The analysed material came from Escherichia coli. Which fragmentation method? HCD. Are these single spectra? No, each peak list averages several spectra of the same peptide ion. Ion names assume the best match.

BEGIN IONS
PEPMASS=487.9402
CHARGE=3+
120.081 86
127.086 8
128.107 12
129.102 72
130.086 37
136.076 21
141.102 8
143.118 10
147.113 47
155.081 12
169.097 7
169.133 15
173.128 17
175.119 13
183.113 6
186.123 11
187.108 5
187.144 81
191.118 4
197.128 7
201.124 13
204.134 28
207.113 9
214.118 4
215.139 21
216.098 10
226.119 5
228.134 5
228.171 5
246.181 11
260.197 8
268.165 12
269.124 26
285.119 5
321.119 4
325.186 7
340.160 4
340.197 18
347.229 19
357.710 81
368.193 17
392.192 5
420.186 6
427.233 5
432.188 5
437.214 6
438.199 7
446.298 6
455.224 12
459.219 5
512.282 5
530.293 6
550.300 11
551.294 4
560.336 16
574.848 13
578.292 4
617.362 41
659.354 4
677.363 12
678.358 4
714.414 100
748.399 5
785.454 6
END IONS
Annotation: 147.113 is y_1 +K | 260.197 is y_2 +I | 347.229 is y_3 +S | 446.298 is y_4 +V | 560.336 is y_5 +N | 617.362 is y_6 +G | 714.414 is y_7 +P | 357.710 is y_7²⁺ | 785.454 is y_8 +A | 228.171 is b_2 +VK | 530.293 is b_5 +NTS | 677.363 is b_6 +F | 748.399 is b_7 +A | 129.102 is y_1-H2O | 130.086 is y_1-NH3 | 215.139 is y_4-NH3²⁺ | 325.186 is b_3-NH3 | 512.282 is b_5-H2O | 659.354 is b_6-H2O | 127.086 is int PG-CO | 141.102 is int AP-CO | 155.081 is int PG | 169.097 is int AP | 173.128 is int SI-CO | 183.113 is int SI-H2O | 186.123 is int NV-CO | 187.108 is int VS | 201.124 is int SI | 214.118 is int NV | 216.098 is int NT | 226.119 is int APG | 269.124 is int PGN | 340.160 is int APGN | 368.193 is int PGNV | 455.224 is int PGNVS | 120.081 is imm(F) | 678.358 is b_6 isotope
Candidates, best first:
1. VKNTSFAPGNVSIK: high
Calculated monoisotopic mass: 1460.7987 Da | Share of listed intensity explained: 70% | Bond coverage: 10 of 13 | Taxon: Escherichia coli | Order not shown by the fragments: V1-K2, N3-S5